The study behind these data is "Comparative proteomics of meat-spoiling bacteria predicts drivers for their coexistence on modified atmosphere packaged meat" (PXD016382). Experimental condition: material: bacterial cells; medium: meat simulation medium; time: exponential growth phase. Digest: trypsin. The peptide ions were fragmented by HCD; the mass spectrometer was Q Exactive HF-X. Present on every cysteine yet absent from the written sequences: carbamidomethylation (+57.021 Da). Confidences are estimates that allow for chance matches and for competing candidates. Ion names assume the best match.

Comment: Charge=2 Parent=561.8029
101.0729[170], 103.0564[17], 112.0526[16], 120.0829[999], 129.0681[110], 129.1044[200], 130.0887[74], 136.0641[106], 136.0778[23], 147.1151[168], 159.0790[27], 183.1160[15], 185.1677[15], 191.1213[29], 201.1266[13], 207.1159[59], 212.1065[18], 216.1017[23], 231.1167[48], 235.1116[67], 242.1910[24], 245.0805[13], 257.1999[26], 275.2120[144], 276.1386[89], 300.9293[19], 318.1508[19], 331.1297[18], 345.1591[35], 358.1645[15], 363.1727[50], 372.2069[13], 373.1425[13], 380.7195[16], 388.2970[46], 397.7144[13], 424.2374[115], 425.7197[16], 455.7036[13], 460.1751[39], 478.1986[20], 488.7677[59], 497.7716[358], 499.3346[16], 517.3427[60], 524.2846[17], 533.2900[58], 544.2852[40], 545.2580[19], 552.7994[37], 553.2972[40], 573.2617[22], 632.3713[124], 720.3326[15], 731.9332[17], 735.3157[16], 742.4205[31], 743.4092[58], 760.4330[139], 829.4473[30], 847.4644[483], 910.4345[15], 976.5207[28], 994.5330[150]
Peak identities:
101.0729	a2
120.0829	imm. F
129.0681	b2
129.1044	y1-18
130.0887	y1-17
147.1151	y1
207.1159	int(FS-28)
216.1017	int(SQ)
235.1116	int(FS)
242.1910	int(IK)
245.0805	int(DE)
257.1999	y2-18
275.2120	y2
276.1386	b3
331.1297	int(SQD)
345.1591	b4-18
358.1645	int(DEI)
363.1727	b4
372.2069	y6-17^2+
373.1425	int(QDE)
380.7195	y6^2+
388.2970	y3
424.2374	y7^2+
460.1751	int(SQDE)
478.1986	int(FSQD)
488.7677	y8-18^2+
497.7716	y8^2+
499.3346	y4-18
517.3427	y4
524.2846	y9-18^2+
533.2900	y9^2+
552.7994	precursor-18^2+
553.2972	precursor-18^2+ iso1
632.3713	y5
742.4205	y6-18
743.4092	y6-17
760.4330	y6
829.4473	y7-18
847.4644	y7
976.5207	y8-18
994.5330	y8
Best hit: GAFSQDEIKK [99%]
PTMs: none | Monoisotopic mass: 1121.5717 Da | Precursor mass error: +17.4 ppm | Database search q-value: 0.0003 | Neutral mass: 1121.591 Da | Residues whose order the peaks leave open: none